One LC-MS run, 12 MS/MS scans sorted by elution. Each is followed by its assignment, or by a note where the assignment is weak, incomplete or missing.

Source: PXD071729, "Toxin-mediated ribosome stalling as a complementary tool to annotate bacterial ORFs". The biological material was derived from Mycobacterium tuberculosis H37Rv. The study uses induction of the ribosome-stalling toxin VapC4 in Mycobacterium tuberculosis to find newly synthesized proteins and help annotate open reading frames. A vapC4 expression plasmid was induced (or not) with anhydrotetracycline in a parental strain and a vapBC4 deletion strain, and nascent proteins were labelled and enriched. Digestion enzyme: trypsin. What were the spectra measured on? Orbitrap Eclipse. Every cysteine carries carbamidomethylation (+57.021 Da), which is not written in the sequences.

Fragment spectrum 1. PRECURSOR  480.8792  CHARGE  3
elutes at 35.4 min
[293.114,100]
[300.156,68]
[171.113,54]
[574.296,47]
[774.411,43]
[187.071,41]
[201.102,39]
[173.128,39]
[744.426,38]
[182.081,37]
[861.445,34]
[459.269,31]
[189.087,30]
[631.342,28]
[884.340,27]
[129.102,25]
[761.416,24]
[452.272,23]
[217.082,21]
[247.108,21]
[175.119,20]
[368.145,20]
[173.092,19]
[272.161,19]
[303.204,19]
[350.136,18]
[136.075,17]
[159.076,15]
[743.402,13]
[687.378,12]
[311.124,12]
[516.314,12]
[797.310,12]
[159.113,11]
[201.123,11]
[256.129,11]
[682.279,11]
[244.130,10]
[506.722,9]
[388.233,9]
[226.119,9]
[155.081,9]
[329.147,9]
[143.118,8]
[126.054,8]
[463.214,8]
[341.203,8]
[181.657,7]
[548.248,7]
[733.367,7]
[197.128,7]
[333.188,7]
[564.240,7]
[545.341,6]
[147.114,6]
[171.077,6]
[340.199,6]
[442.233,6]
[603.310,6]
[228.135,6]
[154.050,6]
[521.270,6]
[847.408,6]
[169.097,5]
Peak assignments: y1 +R 175.119 | y5 682.279 | y6 +D 797.310 | y7 +S 884.340 | y8(2+) +K 506.722 | y9(2+) +D 564.240 | a2 173.092
Peptide call: AEIDKSDSDW(+3.99)DR
Probability: 0.35
Could also be: none of these, probability 0.65

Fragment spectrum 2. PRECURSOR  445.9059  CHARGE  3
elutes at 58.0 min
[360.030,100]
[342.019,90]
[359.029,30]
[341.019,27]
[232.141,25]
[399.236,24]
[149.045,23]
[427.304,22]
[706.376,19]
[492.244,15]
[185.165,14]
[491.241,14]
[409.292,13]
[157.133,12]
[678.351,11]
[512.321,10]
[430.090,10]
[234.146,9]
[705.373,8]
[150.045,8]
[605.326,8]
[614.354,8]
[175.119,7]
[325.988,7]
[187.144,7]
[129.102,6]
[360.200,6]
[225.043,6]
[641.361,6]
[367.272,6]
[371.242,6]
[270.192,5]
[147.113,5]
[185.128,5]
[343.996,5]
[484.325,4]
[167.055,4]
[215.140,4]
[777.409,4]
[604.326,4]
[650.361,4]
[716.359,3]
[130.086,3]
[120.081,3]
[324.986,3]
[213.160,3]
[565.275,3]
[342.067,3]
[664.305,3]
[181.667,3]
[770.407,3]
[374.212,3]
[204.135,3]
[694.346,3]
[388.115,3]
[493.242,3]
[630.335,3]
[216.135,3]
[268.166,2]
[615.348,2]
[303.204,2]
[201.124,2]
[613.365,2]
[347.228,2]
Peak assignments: y1 +K 147.113 | y2 +S 234.146 | y3 +L 347.228 | y6 +EM(+15.99)A 694.346 | b2 +RL 270.192 | b3 +E 399.236 | b4 +I 512.321 | b5 +E 641.361 | b6 +E 770.407 | y1-H2O 129.102 | y1-NH3 130.086 | y2-H2O 216.135 | y4-NH3(2+) 201.124 | a3 371.242 | a4 484.325 | a5 613.365
Peptide call: RLEIEEM(+15.99)ALSK as its M+1 isotope
Probability: 0.90

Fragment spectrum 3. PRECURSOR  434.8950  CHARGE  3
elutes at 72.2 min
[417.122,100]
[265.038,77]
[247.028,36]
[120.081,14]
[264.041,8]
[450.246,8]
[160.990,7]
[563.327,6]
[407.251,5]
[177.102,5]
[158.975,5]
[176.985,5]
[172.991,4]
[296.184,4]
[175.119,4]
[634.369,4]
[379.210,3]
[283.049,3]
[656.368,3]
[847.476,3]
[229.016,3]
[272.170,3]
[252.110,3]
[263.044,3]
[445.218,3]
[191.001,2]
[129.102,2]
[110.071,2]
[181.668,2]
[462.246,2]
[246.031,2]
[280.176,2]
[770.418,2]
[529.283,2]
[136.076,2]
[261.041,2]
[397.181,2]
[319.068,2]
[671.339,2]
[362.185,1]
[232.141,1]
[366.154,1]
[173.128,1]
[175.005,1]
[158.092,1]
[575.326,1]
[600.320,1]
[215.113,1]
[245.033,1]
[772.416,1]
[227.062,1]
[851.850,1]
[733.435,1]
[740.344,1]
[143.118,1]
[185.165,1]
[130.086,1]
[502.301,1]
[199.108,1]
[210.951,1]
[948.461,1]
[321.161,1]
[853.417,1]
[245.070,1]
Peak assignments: y1 +R 175.119 | y2 +G 232.141 | y3 +F 379.210 | y4 +A 450.246 | y5 +L 563.327 | y6 +A 634.369 | y7 +V 733.435 | y8 +N 847.476 | b8 740.344 | b9 +L 853.417 | y1-NH3 158.092 | y2-NH3 215.113 | y3-NH3 362.185 | a2 177.102 | imm H 110.071 | imm F 120.081
Peptide call: GFGGHNVALAFGR
Probability: 0.50
Could also be: GFGGHNVAIAFGR, probability 0.50

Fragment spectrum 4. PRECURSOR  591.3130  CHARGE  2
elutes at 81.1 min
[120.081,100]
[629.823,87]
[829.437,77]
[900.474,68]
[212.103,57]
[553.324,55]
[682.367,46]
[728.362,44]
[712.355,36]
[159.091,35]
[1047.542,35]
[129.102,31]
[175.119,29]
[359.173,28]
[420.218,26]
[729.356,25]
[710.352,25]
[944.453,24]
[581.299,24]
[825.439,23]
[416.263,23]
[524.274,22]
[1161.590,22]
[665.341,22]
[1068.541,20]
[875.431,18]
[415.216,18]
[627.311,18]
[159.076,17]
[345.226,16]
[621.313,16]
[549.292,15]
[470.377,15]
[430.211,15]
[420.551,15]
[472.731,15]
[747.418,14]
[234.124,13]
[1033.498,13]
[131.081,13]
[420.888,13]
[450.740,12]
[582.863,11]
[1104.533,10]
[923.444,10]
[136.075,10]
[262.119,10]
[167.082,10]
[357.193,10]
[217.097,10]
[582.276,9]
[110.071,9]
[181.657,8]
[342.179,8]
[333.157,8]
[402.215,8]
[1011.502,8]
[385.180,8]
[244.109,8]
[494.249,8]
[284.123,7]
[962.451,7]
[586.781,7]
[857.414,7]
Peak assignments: y5 549.292 | y6 +Y 712.355 | y7 +L 825.439 | y9 +GW 1068.541 | b3 +IGW 357.193 | y1-H2O 129.102 | imm Y 136.075 | imm W 159.091
Peptide call: IGWLYTTAEK
Probability: 0.90

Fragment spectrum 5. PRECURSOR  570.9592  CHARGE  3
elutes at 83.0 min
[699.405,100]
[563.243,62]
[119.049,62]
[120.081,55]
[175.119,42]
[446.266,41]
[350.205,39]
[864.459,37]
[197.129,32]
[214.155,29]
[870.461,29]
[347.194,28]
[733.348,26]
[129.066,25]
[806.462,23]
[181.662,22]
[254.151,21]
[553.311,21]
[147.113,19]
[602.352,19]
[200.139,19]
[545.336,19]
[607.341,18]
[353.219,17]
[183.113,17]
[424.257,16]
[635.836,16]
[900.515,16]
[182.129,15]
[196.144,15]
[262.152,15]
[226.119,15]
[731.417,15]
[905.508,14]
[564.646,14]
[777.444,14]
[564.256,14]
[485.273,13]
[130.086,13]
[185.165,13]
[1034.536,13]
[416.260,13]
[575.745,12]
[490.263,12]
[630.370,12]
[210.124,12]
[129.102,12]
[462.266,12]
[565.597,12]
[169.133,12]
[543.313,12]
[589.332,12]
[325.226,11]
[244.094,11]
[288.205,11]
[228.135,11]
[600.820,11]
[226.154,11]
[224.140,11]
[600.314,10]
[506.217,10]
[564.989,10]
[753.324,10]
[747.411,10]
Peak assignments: y1 +R 175.119 | y4 +SED 506.217 | y5 +G 563.243 | y7 +GI 733.348 | b5 607.341 | b9 1034.536 | b5-H2O 589.332
Peptide call: LGHWLIEQGIGSEDR as its M+1 isotope
Probability: 0.85
Could also be: none of these, probability 0.15

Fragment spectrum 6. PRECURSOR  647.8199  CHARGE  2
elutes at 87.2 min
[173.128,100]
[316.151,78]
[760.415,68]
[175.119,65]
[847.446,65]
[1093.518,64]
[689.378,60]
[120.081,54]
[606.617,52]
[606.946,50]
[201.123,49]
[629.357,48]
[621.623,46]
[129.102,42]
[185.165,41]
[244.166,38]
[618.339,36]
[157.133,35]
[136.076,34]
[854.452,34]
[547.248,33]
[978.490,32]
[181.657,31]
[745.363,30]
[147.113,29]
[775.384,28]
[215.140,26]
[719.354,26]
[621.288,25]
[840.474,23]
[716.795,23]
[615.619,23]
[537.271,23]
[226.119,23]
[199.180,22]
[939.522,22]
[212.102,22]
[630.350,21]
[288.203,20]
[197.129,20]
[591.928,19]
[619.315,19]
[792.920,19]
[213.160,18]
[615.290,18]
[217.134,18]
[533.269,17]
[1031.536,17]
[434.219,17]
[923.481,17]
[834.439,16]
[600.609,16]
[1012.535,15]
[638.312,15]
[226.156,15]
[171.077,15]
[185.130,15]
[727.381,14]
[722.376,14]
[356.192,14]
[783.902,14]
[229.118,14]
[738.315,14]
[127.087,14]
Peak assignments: y1 +R 175.119 | y4 +AGM 434.219 | y6 +AL 618.339 | y7 +A 689.378 | y8 +A 760.415 | y9 +S 847.446 | y10 +M 978.490 | y11 +D 1093.518 | b2 +SL 201.123 | b3 +D 316.151 | a2 173.128 | precursor-H2O(2+) 638.312
Peptide call: SLDMSAAALAGMR as its M+1 isotope
Probability: 0.99

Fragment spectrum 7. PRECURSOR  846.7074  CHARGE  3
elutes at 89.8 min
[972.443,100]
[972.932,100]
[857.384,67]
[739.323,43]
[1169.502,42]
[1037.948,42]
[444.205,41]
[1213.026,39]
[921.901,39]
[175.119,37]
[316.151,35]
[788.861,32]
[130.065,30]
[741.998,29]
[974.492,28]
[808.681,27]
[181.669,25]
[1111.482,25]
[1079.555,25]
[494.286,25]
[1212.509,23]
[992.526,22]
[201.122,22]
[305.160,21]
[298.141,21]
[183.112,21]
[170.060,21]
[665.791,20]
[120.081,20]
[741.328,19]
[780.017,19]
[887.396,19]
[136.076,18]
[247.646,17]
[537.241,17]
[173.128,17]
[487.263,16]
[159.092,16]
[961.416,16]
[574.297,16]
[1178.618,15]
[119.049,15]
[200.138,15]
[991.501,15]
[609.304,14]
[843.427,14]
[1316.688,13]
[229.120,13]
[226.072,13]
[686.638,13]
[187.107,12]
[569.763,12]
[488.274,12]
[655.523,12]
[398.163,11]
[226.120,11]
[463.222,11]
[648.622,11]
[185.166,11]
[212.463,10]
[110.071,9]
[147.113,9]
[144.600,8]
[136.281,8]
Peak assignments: y1 +R 175.119 | y3 +YR 494.286 | y3(2+) 247.646 | y4 +D 609.304 | y4(2+) 305.160 | y6 +YD 887.396 | y6(2+) 444.205 | y8(2+) +AD 537.241 | y11(2+) +GAE 665.791 | y12(2+) +F 739.323 | y13(2+) +V 788.861 | y14(2+) +H 857.384 | y15(2+) +E 921.901 | y16(2+) +T 972.443 | y17(2+) +M 1037.948 | y18(2+) +F 1111.482 | y18(3+) 741.328 | y20(2+) +SD 1212.509 | y20(3+) 808.681 | b2 +LS 201.122 | b3 +D 316.151 | b4 +F 463.222 | b8 961.416 | b2-H2O 183.112 | b3-H2O 298.141 | a2 173.128 | imm H 110.071 | imm F 120.081 | imm Y 136.076
Peptide call: LSDFMTEHVFGAEADYDDYRR as its M+1 isotope
Probability: 0.99

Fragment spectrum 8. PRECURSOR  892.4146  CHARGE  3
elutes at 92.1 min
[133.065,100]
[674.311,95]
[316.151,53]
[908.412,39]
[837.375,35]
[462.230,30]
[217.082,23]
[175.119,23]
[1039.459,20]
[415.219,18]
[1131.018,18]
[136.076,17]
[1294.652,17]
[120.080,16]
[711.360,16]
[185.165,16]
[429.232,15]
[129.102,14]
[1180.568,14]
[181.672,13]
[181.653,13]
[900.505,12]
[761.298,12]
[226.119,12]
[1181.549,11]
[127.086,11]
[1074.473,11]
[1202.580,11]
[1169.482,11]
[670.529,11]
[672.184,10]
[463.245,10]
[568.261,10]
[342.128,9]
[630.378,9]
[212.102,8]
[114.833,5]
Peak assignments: y1 +R 175.119 | y4 +GTE 462.230 | y6 +PD 674.311 | y7 +Y 837.375 | y8 +A 908.412 | y9 +M 1039.459 | b2 +TD 217.082 | b3 +V 316.151 | b4 +V 415.219 | internal-PDE 342.128 | imm Y 136.076
Peptide call: TDVVLTALQHDTPDEMAYPDGTER as its M+1 isotope
Probability: 0.90

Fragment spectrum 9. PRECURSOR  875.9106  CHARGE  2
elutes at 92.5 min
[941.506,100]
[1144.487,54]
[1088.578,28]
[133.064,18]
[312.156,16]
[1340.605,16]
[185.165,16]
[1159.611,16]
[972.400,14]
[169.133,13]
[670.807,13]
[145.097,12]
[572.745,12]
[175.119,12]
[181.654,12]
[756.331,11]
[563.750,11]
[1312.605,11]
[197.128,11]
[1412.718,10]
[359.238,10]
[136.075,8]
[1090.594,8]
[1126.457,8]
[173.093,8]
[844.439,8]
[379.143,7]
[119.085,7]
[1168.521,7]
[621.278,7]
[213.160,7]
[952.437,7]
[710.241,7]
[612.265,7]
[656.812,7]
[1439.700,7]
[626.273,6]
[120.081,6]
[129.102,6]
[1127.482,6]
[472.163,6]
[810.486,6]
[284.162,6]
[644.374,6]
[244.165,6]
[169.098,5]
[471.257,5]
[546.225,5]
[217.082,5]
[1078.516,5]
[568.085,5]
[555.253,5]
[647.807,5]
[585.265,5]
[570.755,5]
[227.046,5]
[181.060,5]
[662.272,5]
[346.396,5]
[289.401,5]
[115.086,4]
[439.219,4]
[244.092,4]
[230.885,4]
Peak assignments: y1 +R 175.119 | y3 +AL 359.238 | y6 +AVD 644.374 | y9 +PAE 941.506 | y9(2+) 471.257 | y10 +F 1088.578 | y11 +A 1159.611 | internal-CAF 379.143 | imm F 120.081
Peptide call: VDTDCAFPAEAVDALR as its M+1 isotope
Probability: 0.90

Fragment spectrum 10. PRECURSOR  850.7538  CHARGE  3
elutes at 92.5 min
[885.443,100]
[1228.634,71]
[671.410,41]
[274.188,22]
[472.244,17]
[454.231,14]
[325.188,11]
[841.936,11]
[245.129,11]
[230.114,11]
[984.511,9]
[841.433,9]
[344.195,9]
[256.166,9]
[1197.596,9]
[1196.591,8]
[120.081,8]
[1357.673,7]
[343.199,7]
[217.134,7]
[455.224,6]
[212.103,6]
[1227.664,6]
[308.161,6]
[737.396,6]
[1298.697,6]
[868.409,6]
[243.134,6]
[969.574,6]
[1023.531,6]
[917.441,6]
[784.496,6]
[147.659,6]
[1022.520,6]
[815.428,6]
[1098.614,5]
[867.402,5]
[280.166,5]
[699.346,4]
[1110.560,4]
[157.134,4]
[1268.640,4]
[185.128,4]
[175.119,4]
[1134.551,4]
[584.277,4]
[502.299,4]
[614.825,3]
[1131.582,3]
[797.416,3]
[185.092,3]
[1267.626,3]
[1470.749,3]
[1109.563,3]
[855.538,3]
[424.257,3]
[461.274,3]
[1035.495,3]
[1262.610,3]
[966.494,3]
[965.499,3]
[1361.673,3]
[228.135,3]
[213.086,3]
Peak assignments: y1 +R 175.119 | y6 737.396 | y8 +DL 965.499 | y9 +G 1022.520 | y10 +S 1109.563 | y11 +S 1196.591 | y12 +A 1267.626 | y16(2+) 841.433 | b5 584.277 | b8 +PDA 867.402 | b10 +PA 1035.495 | b11 +V 1134.551 | y13-NH3(2+) 699.346 | imm F 120.081 | y16(2+)+i 841.936 | b8+i 868.409 | y8+i 966.494 | y9+i 1023.531 | y10+i 1110.560 | y11+i 1197.596 | y12+i 1268.640
Peptide call: QAQQQPDAPAVFASSGDLSYAQLR as its M+2 isotope
Probability: 0.90

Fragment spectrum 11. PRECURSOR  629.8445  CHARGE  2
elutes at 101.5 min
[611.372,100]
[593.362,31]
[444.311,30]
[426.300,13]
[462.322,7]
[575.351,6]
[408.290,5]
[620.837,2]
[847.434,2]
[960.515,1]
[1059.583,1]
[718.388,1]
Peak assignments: y6 718.388 | y7 +E 847.434 | y8 +L 960.515 | y9 +V 1059.583 | precursor-H2O(2+) 620.837
Peptide call: QAVLEMLEGIR
Probability: 0.90

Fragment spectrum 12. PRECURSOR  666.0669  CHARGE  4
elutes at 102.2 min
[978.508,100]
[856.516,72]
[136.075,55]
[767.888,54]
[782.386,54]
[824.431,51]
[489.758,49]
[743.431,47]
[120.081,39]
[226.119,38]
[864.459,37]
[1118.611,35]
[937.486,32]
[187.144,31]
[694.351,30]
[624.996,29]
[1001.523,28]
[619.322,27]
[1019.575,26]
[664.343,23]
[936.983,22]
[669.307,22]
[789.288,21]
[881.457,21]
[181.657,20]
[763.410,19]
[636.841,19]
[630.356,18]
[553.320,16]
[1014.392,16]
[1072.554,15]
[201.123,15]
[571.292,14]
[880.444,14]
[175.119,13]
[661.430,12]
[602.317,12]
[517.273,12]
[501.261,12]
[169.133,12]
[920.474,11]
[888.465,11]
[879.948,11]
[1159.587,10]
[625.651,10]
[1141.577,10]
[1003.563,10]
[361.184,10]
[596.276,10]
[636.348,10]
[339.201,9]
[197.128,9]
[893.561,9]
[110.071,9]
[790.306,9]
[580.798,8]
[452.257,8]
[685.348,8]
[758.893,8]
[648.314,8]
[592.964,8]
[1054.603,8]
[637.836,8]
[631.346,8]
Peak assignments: y1 +R 175.119 | y3 +GE 361.184 | y5 +W(+3.99)I 664.343 | y6 +V 763.410 | y7 +T 864.459 | y8 +H 1001.523 | y8(2+) 501.261 | y9 +A 1072.554 | y10 +S 1159.587 | y11(2+) +L 636.841 | y12(2+) +D 694.351 | y13(2+) +F 767.888 | y14(2+) +L 824.431 | y15(2+) +Q 888.465 | y16(2+) +P 936.983 | y16(3+) 624.996 | b2 +LS 201.123 | b8 789.288 | b10 +PQ 1014.392 | y10-H2O 1141.577 | y10-H2O(2+) 571.292 | y12-H2O(2+) 685.348 | y13-H2O(2+) 758.893 | y15-NH3(2+) 879.948 | internal-PQL 339.201 | imm H 110.071 | imm F 120.081 | y15-NH3(2+)+i 880.444 | y16(2+)+i 937.486
Peptide call: LSDGDDGEPQLFDLSAHTVW(+3.99)IGER
Probability: 0.85
Could also be: none of these, probability 0.15